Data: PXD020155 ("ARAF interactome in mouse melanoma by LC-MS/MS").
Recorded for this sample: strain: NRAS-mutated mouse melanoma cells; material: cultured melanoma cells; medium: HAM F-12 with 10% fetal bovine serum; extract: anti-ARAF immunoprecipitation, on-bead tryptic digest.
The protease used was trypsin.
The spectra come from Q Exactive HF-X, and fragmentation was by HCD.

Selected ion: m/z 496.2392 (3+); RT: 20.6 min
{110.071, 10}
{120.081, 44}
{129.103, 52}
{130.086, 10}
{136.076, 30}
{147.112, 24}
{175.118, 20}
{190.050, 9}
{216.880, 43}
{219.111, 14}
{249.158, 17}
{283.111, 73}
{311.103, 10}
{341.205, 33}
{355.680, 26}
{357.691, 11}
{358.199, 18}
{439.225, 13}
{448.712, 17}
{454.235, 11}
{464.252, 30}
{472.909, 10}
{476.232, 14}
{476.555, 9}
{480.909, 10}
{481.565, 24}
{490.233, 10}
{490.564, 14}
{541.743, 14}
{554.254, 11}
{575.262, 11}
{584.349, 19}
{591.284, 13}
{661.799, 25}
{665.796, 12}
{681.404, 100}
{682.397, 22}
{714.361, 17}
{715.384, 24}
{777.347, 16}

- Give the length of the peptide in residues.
  It has 12 residues.

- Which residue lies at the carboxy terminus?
  R, arginine.

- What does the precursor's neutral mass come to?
  Using (m/z − 1.00728) × 3, the mass is 1485.696 Da.

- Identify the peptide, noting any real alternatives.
  FTRGEADRDTYR [99%]

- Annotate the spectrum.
  Imm-F 120.081
Imm-Y 136.076
y5++ 355.680
y11-NH3++ 661.799
y1 175.118
y7++ 448.712
b7 777.347
y9++ 541.743
p-NH3+++ 490.564
b5 591.284
y3 439.225
y4 554.254
b10++ 575.262
p-H2O+++ 490.233

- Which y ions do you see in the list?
  y1, y3, y4, y5, y7 and y9.

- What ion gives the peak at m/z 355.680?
  That peak, m/z 355.680, is y5++: the last 5 residues (RDTYR), charge 2+.

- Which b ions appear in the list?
  b5, b7 and b10.

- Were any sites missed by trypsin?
  missed=2; after R3 and R8.